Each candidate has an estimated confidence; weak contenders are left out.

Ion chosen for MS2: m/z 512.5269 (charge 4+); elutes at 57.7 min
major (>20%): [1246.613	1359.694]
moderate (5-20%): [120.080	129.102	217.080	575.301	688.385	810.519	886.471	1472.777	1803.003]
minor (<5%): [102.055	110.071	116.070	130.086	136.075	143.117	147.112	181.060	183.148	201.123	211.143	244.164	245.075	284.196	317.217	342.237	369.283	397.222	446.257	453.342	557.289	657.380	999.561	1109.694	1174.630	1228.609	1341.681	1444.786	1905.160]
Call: TRSGETVRLMDLLEEGLK [very likely, 90%]
Modifications: none
Formula: C86H151N25O30S
Intensity explained: 68%
Cleavages seen: 6 of 17
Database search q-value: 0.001
Identified fragments:
| m/z | ion |
|---|---|
| 102.06 | Imm-E |
| 129.10 | y1-H2O |
| 130.09 | y1-NH3 |
| 147.11 | y1 |
| 201.12 | internal TV |
| 317.22 | y3 |
| 446.26 | y4 |
| 557.29 | y5-H2O |
| 575.30 | y5 |
| 688.39 | y6 |
| 1228.61 | b11-H2O |
| 1246.61 | b11 |
| 1341.68 | b12-H2O |
| 1359.69 | b12 |
| 1444.79 | a13 |
| 1472.78 | b13 |

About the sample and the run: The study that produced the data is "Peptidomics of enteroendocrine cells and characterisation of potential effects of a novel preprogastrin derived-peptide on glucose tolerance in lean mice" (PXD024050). Source species: Mus musculus. FACS-sorted cells or tissue homogenised in 6 M guanidine HCl, 80% acetonitrile precipitation, HLB µElution SPE, reduction and alkylation; nano-flow LC-MS/MS on Q Exactive Plus, data-dependent acquisition, PEAKS identification. Digestion enzyme: none used.